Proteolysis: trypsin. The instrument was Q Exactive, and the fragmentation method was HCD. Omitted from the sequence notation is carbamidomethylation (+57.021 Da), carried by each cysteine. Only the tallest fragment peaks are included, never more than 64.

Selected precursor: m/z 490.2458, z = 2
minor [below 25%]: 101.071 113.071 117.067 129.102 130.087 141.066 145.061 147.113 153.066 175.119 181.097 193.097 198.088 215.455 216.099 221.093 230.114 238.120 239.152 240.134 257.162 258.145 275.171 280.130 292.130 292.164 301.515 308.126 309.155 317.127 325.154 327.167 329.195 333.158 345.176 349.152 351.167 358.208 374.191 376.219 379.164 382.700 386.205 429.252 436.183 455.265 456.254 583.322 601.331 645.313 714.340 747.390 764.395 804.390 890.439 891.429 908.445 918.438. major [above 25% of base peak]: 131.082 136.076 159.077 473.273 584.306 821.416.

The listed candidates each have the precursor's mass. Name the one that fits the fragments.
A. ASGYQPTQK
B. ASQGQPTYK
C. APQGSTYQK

A (ASGYQPTQK).

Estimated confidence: high, 99%
Fragment assignments: 101.071 Q immonium | 117.067 internal-SG-CO | 129.102 y1-H2O | 130.087 y1-NH3 | 131.082 a2 | 136.076 Y immonium | 141.066 b2-H2O | 145.061 internal-SG | 147.113 y1 | 159.077 b2 | 193.097 internal-GY-CO | 198.088 b3-H2O | 216.099 b3 | 221.093 internal-GY | 230.114 internal-TQ | 257.162 y2-H2O | 258.145 y2-NH3 | 275.171 y2 | 292.130 internal-YQ | 292.164 y5-H2O^2 | 308.126 internal-SGY | 309.155 internal-QPT-H2O | 327.167 internal-QPT | 349.152 internal-GYQ | 351.167 a4 | 358.208 y3-H2O | 374.191 y6-NH3^2 | 376.219 y3 | 379.164 b4 | 382.700 y6^2 | 436.183 internal-SGYQ | 455.265 y4-H2O | 473.273 y4 | 583.322 y5-H2O | 584.306 y5-NH3 | 601.331 y5 | 764.395 y6 | 804.390 y7-NH3 | 821.416 y7 | 890.439 y8-H2O | 891.429 y8-NH3 | 908.445 y8